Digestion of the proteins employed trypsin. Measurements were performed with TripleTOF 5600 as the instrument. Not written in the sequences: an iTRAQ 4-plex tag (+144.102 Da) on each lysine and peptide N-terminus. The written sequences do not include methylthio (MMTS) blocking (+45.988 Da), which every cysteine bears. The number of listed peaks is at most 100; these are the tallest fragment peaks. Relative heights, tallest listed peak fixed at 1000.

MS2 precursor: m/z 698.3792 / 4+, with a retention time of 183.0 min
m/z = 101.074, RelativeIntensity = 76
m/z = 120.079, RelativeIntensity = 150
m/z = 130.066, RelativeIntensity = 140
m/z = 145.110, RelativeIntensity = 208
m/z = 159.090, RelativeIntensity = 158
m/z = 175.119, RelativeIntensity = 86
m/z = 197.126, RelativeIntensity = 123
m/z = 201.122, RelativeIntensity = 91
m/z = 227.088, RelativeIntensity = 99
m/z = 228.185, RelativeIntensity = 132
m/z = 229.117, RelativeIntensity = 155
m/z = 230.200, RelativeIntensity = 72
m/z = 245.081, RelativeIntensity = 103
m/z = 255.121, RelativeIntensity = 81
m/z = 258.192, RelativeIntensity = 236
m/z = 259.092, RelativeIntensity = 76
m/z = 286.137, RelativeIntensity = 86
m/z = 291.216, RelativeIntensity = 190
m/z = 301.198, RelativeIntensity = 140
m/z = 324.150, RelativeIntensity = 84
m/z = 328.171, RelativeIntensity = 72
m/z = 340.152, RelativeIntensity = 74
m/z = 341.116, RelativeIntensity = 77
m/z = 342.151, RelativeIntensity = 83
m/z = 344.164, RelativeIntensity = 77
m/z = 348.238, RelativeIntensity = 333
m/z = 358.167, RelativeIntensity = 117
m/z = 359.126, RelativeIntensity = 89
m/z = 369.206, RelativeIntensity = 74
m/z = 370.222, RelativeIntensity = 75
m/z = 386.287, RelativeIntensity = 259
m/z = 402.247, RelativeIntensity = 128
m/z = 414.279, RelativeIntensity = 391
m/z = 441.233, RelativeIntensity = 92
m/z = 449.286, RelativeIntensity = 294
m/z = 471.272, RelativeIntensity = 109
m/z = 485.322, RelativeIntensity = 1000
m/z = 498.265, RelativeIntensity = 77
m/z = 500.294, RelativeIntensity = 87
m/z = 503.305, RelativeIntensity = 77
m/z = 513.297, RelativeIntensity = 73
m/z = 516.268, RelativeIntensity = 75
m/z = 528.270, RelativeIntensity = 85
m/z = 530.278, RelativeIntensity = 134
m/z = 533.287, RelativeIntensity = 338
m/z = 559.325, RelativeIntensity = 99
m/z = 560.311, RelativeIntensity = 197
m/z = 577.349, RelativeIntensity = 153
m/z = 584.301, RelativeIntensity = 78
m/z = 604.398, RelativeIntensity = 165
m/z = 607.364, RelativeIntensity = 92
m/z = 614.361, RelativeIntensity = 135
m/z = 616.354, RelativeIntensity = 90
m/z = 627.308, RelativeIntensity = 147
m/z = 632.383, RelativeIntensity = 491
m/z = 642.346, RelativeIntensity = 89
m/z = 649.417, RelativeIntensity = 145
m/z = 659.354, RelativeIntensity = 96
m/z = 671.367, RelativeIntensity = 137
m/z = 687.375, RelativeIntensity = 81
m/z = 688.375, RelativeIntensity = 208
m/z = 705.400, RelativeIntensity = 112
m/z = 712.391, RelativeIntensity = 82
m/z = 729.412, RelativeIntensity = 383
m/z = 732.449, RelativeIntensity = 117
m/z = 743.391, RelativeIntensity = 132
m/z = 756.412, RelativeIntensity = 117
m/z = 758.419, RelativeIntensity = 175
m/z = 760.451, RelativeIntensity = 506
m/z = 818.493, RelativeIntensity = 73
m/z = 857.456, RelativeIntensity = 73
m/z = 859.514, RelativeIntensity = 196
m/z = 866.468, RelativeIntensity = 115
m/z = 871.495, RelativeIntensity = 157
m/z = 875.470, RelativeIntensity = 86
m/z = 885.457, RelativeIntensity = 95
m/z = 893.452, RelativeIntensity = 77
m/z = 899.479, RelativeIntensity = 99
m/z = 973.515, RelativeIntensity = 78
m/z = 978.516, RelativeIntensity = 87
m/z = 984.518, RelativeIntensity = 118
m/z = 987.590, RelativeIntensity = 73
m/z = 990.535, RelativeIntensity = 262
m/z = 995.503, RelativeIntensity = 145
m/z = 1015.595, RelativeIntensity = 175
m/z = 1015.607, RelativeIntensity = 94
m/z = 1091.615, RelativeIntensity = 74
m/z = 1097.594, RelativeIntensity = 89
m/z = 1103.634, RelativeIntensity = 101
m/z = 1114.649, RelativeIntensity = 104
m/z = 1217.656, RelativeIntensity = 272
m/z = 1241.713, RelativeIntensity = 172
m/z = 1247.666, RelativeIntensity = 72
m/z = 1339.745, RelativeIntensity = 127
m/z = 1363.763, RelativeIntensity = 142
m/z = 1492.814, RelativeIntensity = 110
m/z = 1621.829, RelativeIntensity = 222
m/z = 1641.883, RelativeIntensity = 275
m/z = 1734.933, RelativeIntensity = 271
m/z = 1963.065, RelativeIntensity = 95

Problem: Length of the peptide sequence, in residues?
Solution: Peptide length = 23 residues.

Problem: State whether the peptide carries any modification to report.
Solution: None.

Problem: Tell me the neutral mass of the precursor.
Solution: Result 2789.488 Da; calc: (m/z − 1.00728) × 4.

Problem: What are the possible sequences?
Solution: VGLAFQVQDDILDEIGDLQQTGK
Assignment confidence: 99%
Close rivals: none in contention

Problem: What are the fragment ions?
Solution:
291.216  y(1)
348.238  y(2)
449.286  y(3)
577.349  y(4)
705.400  y(5)
818.493  y(6)
990.535  y(8)
1103.634  y(9)
301.198  b(2)
414.279  b(3)
485.322  b(4)
632.383  b(5)
760.451  b(6)
859.514  b(7)
987.590  b(8)
559.325  y(4)-H2O
560.311  y(4)-NH3
688.375  y(5)-NH3
973.515  y(8)-NH3
893.452  y(15)-H2O++
386.287  a(3)
604.398  a(5)
120.079  Imm-F
145.110  intact tag

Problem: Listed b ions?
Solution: b2, b3, b4, b5, b6, b7 and b8.

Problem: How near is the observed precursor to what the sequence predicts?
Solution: Calculation gives m/z 698.3745, hence an error of +6.7 ppm.

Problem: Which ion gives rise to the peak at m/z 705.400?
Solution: m/z: 705.400 | Ion: y(5) | Description: the last 5 residues (QQTGK), charge 1+

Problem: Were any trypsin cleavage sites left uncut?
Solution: None present.